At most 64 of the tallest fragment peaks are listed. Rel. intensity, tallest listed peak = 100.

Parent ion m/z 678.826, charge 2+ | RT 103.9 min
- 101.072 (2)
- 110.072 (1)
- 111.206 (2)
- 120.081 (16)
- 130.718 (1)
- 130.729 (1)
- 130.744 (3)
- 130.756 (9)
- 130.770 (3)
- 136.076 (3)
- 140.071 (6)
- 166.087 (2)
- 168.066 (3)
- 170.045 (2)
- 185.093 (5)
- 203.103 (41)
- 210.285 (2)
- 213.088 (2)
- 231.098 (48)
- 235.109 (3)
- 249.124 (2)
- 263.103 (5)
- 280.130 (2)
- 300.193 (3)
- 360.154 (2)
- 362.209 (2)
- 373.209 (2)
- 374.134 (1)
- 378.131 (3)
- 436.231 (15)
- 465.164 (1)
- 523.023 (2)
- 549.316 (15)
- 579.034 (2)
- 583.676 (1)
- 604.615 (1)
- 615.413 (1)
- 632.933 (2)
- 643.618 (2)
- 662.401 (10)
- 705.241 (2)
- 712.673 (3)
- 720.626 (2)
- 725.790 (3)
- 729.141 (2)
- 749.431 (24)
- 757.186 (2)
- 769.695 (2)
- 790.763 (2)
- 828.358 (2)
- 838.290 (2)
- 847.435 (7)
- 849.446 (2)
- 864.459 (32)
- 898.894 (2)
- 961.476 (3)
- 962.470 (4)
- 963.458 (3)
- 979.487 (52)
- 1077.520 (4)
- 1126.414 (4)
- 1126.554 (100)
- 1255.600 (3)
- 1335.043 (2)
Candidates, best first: {"TEFDDSLLRNF": 0.99}
Monoisotopic mass: 1355.6357 Da | Share of listed intensity explained: 79% | Bond coverage: 10 of 10 | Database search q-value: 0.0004 | Source protein: Adenosine deaminase 2 (ADA2, Q9NZK5) | Protein positions: 176-186 | Species: Homo sapiens | Measured neutral mass: 1355.637 Da | Order not fixed by the main ion series: none
Labelled peaks: 120.081: imm F, 166.087: y1, 203.103: a2, 213.088: b2-18, 231.098: b2, 263.103: y2-17, 280.130: y2, 360.154: b3-18, 378.131: int. FDD, 436.231: y3, 465.164: int. FDDS, 549.316: y4, 662.401: y5, 749.431: y6, 847.435: y7-17, 864.459: y7, 961.476: y8-18, 979.487: y8, 1077.520: b9, 1126.554: y9, 1255.600: y10

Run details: Sample from Homo sapiens. Enzyme: none (no digestion step). The spectra were recorded on Q Exactive HF.